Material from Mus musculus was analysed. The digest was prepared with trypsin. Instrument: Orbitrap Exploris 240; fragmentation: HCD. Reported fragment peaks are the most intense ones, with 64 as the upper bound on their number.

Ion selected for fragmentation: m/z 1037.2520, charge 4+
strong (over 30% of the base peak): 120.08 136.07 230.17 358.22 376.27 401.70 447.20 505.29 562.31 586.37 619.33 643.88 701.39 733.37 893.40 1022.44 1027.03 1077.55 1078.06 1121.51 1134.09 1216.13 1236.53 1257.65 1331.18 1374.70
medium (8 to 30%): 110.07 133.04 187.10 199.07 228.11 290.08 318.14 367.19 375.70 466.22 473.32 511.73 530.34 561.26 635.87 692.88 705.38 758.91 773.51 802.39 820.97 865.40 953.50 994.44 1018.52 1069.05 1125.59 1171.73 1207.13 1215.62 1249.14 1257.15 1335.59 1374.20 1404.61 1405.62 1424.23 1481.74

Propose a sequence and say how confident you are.
1) [TMT6plex]-QFGGNC[Carbamidomethyl]EVDVSFM[Oxidation]YLTFFLEDDDRLEQIRK[TMT6plex] (very strong, 99%)

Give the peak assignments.
y1 376.27; y4 773.51; y7 1171.73; y7++ 586.37; y8++ 643.88; y9++ 701.39; y10++ 758.91; y13++ 953.50; y14++ 1027.03; y15++ 1077.55; y16++ 1134.09; y17++ 1215.62; b1 358.22; b2 505.29; b3 562.31; b4 619.33; b5 733.37; b6 893.40; b7 1022.44; b8 1121.51; b9 1236.53; b10 1335.59; y9-NH3++ 692.88; y14-NH3++ 1018.52; y15-NH3++ 1069.05; y16-NH3++ 1125.59; b11-H2O 1404.61; a5 705.38; a6 865.40; a7 994.44; int(VS) 187.10; int(C[Carbamidomethyl]E) 290.08; immonium F 120.08; immonium C(cam) 133.04; immonium Y 136.07; cleaved tag 230.17; y15++ isotope 1078.06; y17++ isotope 1216.13; b11-H2O isotope 1405.62

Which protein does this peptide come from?
Tryptophan--tRNA ligase, cytoplasmic (Wars1, P32921), residues 393 to 422.

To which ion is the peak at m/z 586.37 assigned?
The identity of the m/z 586.37 peak is y7++: the last 7 residues (RLEQIRK), charge 2+.

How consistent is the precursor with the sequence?
Compared with the calculated m/z (1037.2643), the error amounts to -11.8 ppm.

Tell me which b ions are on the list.
b1, b2, b3, b4, b5, b6, b7, b8, b9 and b10.